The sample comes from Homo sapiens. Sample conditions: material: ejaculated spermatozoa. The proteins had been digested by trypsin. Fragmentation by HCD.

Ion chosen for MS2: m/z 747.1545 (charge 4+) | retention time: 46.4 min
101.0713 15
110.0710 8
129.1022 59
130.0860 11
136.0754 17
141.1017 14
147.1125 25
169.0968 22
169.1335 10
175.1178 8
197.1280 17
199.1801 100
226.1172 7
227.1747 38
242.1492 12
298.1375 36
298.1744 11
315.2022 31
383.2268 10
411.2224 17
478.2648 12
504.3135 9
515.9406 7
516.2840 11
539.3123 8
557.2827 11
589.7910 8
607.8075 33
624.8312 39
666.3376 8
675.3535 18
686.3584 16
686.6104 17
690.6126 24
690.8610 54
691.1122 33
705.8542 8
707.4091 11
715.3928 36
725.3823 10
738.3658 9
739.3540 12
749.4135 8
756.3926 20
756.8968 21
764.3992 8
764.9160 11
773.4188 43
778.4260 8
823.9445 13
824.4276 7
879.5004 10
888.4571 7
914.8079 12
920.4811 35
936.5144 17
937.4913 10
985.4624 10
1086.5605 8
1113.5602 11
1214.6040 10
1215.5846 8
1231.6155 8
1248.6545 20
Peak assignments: a2 199.18, y1-H2O 129.10, y26++++ iso1 690.86, y15++ 773.42, y12++ 624.83, b2 227.17, int PAE 298.14, y26+++ 920.48, y26++++ iso2 691.11, y3 315.20, y1 147.11, y26++++ 690.61, int PA 169.10, y12 1248.65, y13++ 675.35, Y immonium 136.08, int LPAE 411.22, int PV 197.13, y9 936.51, Q immonium 101.07, int PA-CO 141.10, y16++ 823.94, y4 478.26, y3-NH3 298.17, y6 707.41, y1-NH3 130.09, y8 879.50, int PV-CO 169.13, y15+++ 515.94
Possible identities:
1. LLPAEIKGEMEKTPVTPSQGTATKYPAK (good, 90%)
Chemical formula: C133H221N33O42S; Precursor mass error: -0.1 ppm; Backbone bonds with an ion: 11 of 27; Protein's organism: Homo sapiens; Measured neutral mass: 2984.589 Da; Order not fixed by the main ion series: P3-K12, P14-V15, P17-Q19, T21-A22, T23-K24, P26-A27